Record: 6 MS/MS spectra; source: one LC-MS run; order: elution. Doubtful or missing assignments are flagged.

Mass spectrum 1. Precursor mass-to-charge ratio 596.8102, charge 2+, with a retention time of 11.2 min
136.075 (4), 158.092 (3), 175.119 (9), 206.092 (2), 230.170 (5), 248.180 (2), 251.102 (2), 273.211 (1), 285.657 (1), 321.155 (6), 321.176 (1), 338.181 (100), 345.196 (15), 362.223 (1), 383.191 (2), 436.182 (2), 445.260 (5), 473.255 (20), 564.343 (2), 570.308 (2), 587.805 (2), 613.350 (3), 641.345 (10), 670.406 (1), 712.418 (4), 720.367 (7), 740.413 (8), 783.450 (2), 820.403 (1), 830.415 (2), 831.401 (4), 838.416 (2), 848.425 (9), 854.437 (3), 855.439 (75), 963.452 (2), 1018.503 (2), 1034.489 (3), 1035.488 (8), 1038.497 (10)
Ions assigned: 136.075 immonium Y, 158.092 y1-NH3, 175.119 y1, 230.170 tag ion, 321.155 y2-NH3, 338.181 y2, 345.196 b1, 383.191 int(PAVD), 436.182 y3-NH3, 445.260 a2, 473.255 b2, 570.308 b3, 587.805 parent-H2O++, 613.350 a4, 641.345 b4, 712.418 a5, 720.367 y6, 740.413 b5, 830.415 y7-H2O, 831.401 y7-NH3, 838.416 b6-NH3, 848.425 y7, 855.439 b6, 1018.503 b7
Leading candidate: (tmt)-DQPAVDYR 0.99

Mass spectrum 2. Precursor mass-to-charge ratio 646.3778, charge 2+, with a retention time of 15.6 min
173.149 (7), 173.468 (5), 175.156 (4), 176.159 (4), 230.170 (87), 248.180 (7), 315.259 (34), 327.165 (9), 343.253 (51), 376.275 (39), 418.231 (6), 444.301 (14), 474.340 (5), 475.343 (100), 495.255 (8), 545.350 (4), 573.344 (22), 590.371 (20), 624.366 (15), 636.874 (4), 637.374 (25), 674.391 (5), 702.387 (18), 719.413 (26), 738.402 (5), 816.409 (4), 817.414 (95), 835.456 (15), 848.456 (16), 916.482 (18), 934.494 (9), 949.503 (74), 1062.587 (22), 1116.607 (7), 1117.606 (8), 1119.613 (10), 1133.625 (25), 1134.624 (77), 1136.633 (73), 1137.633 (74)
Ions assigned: 230.170 tag ion, 315.259 a1, 343.253 b1, 376.275 y1, 444.301 b2, 475.343 y2, 545.350 a3, 573.344 b3, 590.371 y3, 637.374 parent-H2O++, 674.391 a4, 702.387 b4, 719.413 y4, 817.414 b5, 848.456 y5, 916.482 b6, 949.503 y6
Leading candidate: (tmt)-ITEEDVK(tmt) 0.99

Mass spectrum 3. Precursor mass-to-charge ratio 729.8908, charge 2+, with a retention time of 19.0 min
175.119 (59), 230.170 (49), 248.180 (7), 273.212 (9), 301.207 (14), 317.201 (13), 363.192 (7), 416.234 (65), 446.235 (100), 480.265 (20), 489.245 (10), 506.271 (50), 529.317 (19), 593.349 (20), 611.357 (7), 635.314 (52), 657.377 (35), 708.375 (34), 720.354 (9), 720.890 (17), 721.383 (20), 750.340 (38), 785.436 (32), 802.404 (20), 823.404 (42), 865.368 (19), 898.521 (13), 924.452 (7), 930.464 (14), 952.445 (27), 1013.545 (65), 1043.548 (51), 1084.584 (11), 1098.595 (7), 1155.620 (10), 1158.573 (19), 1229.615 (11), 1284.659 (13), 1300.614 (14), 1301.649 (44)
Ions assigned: 175.119 y1, 230.170 tag ion, 273.212 a1, 301.207 b1, 416.234 b2, 446.235 y4, 529.317 b3, 657.377 b4, 720.890 parent-H2O++, 721.383 parent-NH3++, 785.436 b6, 802.404 y8, 898.521 b7, 930.464 y9, 1013.545 b8, 1043.548 y10, 1084.584 b9, 1155.620 b10, 1158.573 y11, 1284.659 b11
Leading candidate: (tmt)-ADLQAGIDAAER 0.99

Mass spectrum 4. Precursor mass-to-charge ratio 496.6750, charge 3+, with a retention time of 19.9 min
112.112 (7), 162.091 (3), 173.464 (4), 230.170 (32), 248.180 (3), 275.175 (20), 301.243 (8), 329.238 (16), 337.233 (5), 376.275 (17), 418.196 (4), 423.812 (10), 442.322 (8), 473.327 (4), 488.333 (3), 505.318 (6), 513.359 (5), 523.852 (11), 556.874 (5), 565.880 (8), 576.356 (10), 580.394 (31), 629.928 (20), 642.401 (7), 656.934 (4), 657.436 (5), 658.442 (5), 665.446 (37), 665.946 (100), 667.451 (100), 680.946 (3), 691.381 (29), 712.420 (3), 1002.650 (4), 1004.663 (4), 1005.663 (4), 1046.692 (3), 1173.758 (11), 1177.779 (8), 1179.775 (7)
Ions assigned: 230.170 tag ion, 376.275 y1, 442.322 b2, 488.333 y4++, 505.318 y2, 513.359 b3, 523.852 y5++, 556.874 b6++, 1046.692 y5
Leading candidate: (tmt)-LVAK(tmt)LEK(tmt) 0.40; (tmt)-IVEALK(tmt)K(tmt) 0.05; (tmt)-LVEAIK(tmt)K(tmt) 0.05

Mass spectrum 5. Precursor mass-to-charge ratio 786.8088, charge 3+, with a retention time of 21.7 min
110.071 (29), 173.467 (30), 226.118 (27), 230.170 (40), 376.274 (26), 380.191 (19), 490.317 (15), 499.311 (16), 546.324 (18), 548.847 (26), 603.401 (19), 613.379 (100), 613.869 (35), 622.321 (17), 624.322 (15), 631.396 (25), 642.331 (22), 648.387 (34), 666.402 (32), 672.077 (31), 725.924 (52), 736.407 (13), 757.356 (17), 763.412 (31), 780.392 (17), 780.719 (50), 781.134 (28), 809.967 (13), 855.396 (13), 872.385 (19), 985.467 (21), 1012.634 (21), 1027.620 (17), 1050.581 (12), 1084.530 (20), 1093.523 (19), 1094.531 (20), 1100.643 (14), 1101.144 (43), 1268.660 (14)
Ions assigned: 230.170 tag ion, 376.274 y1, 613.379 y4-H2O, 631.396 y4, 666.402 y10++, 672.077 y14+++, 781.134 parent-NH3+++, 1027.620 b5
Leading candidate: (tmt)-DIK(tmt)PDNFLIGRPGTK(tmt) 0.60
Another precursor seems to contribute: (tmt)-NFMIQGGDFTNHDGTGGK(tmt) [z=3] - 490.317 y3, 622.321 b3, 648.387 y5, 763.412 y6

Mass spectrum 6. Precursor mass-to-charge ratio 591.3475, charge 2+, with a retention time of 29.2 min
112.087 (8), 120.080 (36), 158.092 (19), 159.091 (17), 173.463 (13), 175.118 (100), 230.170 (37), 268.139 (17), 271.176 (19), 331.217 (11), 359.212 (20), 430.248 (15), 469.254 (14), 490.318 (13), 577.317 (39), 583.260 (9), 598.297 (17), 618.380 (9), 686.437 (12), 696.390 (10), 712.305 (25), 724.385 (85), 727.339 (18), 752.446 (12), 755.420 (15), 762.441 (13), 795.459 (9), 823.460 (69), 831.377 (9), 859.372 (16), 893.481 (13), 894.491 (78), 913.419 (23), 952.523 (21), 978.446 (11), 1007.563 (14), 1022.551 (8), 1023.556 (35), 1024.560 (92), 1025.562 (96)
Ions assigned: 112.087 immonium R-NH3, 120.080 immonium F, 158.092 y1-NH3, 175.118 y1, 230.170 tag ion, 271.176 y2-NH3, 331.217 a1, 359.212 b1, 430.248 b2, 577.317 b3, 696.390 a4, 724.385 b4, 752.446 y6, 795.459 a5, 823.460 b5, 894.491 b6
Leading candidate: (tmt)-EAFFVALR 0.99

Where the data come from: The biological source of the sample is Thermochaetoides thermophila. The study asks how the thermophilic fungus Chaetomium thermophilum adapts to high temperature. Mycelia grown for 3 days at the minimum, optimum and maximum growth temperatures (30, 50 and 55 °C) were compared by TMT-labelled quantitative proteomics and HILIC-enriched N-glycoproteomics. Mycelium ground in liquid nitrogen, phenol extraction, trypsin digestion, TMT-10plex labelling, high-pH reversed-phase fractionation; HILIC glycopeptide enrichment with PNGase F deglycosylation; nanoLC-MS/MS data-dependent acquisition on Orbitrap. Enzyme: trypsin. Fragment spectra were generated by HCD and measured on Q Exactive Plus.